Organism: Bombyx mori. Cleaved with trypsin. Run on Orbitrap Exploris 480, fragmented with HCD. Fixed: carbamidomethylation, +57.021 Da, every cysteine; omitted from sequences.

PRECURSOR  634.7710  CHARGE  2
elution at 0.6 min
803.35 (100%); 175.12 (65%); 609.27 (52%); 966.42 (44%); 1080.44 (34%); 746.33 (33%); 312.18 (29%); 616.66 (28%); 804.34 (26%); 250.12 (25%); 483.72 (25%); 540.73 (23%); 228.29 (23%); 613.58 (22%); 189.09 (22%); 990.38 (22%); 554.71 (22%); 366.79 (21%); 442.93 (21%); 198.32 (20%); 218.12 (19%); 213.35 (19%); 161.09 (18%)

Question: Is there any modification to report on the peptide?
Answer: No, none to report.

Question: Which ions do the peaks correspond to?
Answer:
803.35,y6
175.12,y1
609.27,y4
966.42,y7
746.33,y5
312.18,y2
540.73,y8++
189.09,b2
161.09,a2

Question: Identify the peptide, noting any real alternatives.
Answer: STNYGHCHHR - confident